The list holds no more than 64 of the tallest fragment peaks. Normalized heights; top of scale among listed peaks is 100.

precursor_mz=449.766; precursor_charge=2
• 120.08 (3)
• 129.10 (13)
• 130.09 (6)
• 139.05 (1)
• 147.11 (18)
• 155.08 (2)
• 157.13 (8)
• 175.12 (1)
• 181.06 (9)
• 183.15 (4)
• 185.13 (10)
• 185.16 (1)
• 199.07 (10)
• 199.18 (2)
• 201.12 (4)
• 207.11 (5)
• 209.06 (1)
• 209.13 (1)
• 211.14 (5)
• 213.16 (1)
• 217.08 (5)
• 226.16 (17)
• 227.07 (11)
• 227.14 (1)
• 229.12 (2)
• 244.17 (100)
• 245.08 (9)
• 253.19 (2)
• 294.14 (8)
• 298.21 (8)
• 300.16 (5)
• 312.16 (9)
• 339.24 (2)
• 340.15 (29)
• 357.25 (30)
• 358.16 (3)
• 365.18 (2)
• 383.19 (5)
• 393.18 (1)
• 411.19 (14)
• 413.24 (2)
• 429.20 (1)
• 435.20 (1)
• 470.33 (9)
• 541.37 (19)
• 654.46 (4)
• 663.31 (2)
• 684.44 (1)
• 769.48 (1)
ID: EDLAILPK (99%)
PTMs: none | Calculated monoisotopic mass: 897.5171 Da | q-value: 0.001 | Observed mass: 897.517 Da | Order taken from the database: none
Peak labels:
129.10	y1-H2O
130.09	y1-NH3
147.11	y1
157.13	int(LA-CO)
183.15	int(LP-CO)
185.13	int(LA)
201.12	int(DL-CO)
211.14	int(LP)
217.08	a2
226.16	y2-H2O
227.07	b2-H2O
227.14	y2-NH3
229.12	int(DL)
244.17	y2
245.08	b2
298.21	int(LAI)
300.16	int(DLA)
339.24	y3-H2O
340.15	b3-H2O
357.25	y3
358.16	b3
411.19	b4-H2O
413.24	int(DLAI)
429.20	b4
470.33	y4
541.37	y5
654.46	y6
769.48	y7

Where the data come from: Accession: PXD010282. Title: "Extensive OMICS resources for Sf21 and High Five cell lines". The study's record names Spodoptera frugiperda and Trichoplusia ni. Recorded for this sample: strain: Sf21; material: cells; extract: tryptic peptides, high pH reversed-phase prefractionated; method: MaxQuant Andromeda peak list, HCD FTMS. The enzyme used for digestion was trypsin. The peak lists were processed by MaxQuant, which moves fragments of known charge to their 1+ m/z.